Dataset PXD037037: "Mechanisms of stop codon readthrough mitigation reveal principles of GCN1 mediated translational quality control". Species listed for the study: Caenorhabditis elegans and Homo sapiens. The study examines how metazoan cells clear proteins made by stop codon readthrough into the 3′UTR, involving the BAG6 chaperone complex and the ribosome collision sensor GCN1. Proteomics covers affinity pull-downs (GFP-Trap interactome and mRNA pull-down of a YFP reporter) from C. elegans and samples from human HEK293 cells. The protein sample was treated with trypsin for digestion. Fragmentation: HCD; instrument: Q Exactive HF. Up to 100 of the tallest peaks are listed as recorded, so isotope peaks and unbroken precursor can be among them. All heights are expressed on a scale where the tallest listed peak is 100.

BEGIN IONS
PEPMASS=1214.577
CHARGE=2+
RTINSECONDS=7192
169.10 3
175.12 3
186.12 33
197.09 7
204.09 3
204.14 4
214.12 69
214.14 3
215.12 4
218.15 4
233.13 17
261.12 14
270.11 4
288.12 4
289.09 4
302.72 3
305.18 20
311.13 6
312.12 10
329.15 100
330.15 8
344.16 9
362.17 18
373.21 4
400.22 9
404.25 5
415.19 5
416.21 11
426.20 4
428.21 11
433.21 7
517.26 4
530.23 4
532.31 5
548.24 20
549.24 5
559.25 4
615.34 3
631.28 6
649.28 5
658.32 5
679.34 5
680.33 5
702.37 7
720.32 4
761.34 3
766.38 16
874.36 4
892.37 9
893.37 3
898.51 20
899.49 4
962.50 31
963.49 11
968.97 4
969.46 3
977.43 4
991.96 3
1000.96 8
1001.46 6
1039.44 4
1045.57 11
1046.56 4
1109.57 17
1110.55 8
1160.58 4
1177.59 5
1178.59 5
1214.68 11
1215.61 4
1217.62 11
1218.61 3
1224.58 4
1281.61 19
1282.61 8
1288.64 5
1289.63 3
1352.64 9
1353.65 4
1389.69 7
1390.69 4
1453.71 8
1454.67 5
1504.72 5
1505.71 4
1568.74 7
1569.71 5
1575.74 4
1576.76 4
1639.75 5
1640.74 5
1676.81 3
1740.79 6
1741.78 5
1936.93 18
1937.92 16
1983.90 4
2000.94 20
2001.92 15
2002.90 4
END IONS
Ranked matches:
* NVDVPYTADTAGDFPVSM(+15.99)QVSAK | 0.99
PTMs: oxidation on M18 | Molecular formula: C105H162N26O38S | Calculated mass: 2427.1264 Da | Backbone bonds with an ion: 18 of 22 | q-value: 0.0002 | From protein: Probable clathrin heavy chain 1 (chc-1, P34574) | Protein positions: 245-267 | Taxon: Caenorhabditis elegans | Observed mass: 2427.139 Da | Order not fixed by the main ion series: N1-V2, P5-Y6, P15-V16, A22-K23
Identified fragments: 186.12 = a(2) | 197.09 = b(2)-NH3 | 214.12 = b(2) | 215.12 = b(2) iso1 | 218.15 = y(2) | 233.13 = int(PY-CO) | 261.12 = int(PY) | 270.11 = int(TAD-H2O) | 288.12 = int(TAD) | 305.18 = y(3) | 311.13 = b(3)-H2O | 312.12 = b(3)-NH3 | 329.15 = b(3) | 330.15 = b(3) iso1 | 344.16 = int(PYT-H2O) | 362.17 = int(PYT) | 404.25 = y(4) | 428.21 = b(4) | 433.21 = int(PYTA) | 532.31 = y(5) | 548.24 = int(PYTAD) | 549.24 = int(PYTAD) iso1 | 559.25 = int(PVSM(+15.99)Q) | 615.34 = y(6)-CH4SO | 649.28 = int(PYTADT) | 658.32 = int(PVSM(+15.99)QV) | 679.34 = y(6) | 766.38 = y(7) | 962.50 = y(9) | 963.49 = y(9) iso1 | 968.97 = y(19)-CH4SO++ | 969.46 = y(19)-CH4SO++ iso1 | 991.96 = y(19)-H2O++ | 1000.96 = y(19)++ | 1001.46 = y(19)++ iso1 | 1045.57 = y(10)-CH4SO | 1109.57 = y(10) | 1217.62 = y(12)-CH4SO | 1224.58 = y(11) | 1281.61 = y(12) | 1282.61 = y(12) iso1 | 1288.64 = y(13)-CH4SO | 1352.64 = y(13) | 1353.65 = y(13) iso1 | 1453.71 = y(14) | 1504.72 = y(15)-CH4SO | 1568.74 = y(15) | 1639.75 = y(16) | 1676.81 = y(17)-CH4SO | 1740.79 = y(17) | 1741.78 = y(17) iso1 | 1936.93 = y(19)-CH4SO | 1937.92 = y(19)-CH4SO iso1 | 1983.90 = y(19)-NH3 | 2000.94 = y(19)